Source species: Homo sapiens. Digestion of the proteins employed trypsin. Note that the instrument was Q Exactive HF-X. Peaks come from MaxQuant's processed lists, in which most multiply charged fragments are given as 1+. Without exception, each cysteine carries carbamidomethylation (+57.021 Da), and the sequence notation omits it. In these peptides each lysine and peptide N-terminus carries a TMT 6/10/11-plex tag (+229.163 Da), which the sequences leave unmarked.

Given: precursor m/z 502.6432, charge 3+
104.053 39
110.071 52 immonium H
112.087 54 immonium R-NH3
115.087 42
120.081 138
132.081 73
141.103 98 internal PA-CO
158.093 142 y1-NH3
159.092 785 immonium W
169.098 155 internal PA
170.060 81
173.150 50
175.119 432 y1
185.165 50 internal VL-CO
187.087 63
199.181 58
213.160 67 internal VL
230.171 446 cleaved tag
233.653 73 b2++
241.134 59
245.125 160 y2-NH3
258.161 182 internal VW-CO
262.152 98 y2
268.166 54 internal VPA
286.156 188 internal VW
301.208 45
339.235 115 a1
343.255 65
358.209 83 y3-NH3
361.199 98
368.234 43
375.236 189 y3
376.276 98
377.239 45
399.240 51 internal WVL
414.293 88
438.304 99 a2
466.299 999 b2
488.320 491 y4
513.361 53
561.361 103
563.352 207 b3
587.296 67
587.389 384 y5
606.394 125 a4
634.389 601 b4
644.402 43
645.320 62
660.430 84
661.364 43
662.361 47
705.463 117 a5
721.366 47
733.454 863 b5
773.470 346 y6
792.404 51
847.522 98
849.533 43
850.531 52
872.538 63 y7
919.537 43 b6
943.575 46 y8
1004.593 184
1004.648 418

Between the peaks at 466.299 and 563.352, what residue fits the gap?
With a residue mass of 97.053, proline (P) matches the gap of 97.053.

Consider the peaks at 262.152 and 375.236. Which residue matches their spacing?
The observed gap, 113.084, agrees with the residue mass of leucine or isoleucine (L/I), 113.084.

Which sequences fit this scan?
HVPAVWVLLSR, very high

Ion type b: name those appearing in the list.
b2, b3, b4, b5 and b6.

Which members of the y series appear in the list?
y1, y2, y3, y4, y5, y6, y7 and y8.

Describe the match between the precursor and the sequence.
Calculated m/z 502.6433 implies an error of -0.2 ppm.

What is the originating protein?
Ribonuclease P protein subunit p25-like protein (RPP25L, Q8N5L8), residues 113 to 123.